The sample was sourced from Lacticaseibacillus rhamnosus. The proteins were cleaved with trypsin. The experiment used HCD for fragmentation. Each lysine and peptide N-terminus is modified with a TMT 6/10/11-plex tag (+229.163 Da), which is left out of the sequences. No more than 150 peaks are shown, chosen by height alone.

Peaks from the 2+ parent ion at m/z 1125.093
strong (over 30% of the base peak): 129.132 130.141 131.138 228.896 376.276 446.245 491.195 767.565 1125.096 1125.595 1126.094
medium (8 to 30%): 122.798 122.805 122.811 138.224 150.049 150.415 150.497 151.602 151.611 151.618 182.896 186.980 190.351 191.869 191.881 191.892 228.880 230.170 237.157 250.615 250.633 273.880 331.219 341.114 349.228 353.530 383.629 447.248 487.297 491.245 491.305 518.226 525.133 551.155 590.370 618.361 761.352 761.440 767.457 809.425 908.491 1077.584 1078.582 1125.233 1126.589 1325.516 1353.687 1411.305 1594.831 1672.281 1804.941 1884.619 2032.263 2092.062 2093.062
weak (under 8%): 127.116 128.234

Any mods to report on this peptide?
Yes. On the peptide: deamidation on N2.

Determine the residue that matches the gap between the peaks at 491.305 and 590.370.
Spacing 99.065 -> valine (V), residue mass 99.068.

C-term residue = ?
Lysine, symbol K.

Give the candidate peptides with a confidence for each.
TN[Deamidated]SIYVYTPFENVDK (confident)

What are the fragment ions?
129.132 reporter, 130.141 reporter, 131.138 reporter, 230.170 whole tag, 331.219 b1, 376.276 y1, 446.245 b2, 447.248 b2 isotope, 491.305 y2, 590.370 y3, 809.425 b5, 908.491 b6, 1077.584 y7, 1078.582 y7 isotope, 1125.096 parent 2+, 1125.595 parent 2+ isotope, 1126.094 parent 2+ 2nd isotope, 1126.589 parent 2+ 3rd isotope

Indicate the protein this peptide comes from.
Uncharacterized protein (BWR10_09045, A0A2A5L4I5), residues 59 to 73.

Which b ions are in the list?
b1, b2, b5 and b6.

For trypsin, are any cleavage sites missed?
No.

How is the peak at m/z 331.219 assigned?
m/z 331.219 = b1; the first residue (T), charge 1+.